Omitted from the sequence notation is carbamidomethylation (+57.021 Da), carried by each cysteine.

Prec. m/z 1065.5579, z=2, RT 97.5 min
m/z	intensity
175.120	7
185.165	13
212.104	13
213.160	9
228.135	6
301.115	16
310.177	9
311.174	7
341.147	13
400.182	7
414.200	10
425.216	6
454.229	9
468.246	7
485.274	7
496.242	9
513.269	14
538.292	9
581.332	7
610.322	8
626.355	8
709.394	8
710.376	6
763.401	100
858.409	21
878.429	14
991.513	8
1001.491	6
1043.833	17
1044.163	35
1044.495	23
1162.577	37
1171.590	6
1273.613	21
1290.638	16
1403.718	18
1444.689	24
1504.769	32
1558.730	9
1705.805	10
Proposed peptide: IVGENITLQGNLDPQDLYK (prob. 99%)
Modifications: none | Chemical formula: C94H152N24O32 | Error: +0.4 ppm | Intensity explained: 66% | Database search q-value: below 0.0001 | Species: Bombyx mori | Precursor neutral mass: 2129.101 Da | Residues the ladder does not order: I1-V2, G3-N5, G10-N11, P14-Q15, D16-L17, Y18-K19
Ion assignments:
- 310.177: y(2)
- 538.292: y(4)
- 763.401: y(6)
- 878.429: y(7)
- 991.513: y(8)
- 1162.577: y(10)
- 1290.638: y(11)
- 1403.718: y(12)
- 1504.769: y(13)
- 213.160: b(2)
- 513.269: b(5)
- 626.355: b(6)
- 1273.613: y(11)-NH3
- 496.242: b(5)-NH3
- 709.394: b(7)-H2O
- 710.376: b(7)-NH3
- 185.165: a(2)
- 485.274: a(5)
- 228.135: internal NI
- 301.115: internal GEN
- 341.147: internal DPQ
- 400.182: internal VGEN
- 414.200: internal GENI
- 454.229: internal LDPQ
Probably mixed in: NPNVFNPDNFLPENTQNR, 2+, precursor 1065.50. Ions: y(1) 175.120, b(2) 212.104, b(4) 425.216, y(7) 858.409, y(12) 1444.689, y(13) 1558.730, y(14) 1705.805

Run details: Source organism: Bombyx mori. The sample: material: whole animal; time: pupa, day 3 post-pupation; stage: pupa. Peptides were produced with trypsin as the protease. Mass spectrometer Orbitrap Exploris 480, fragmentation HCD.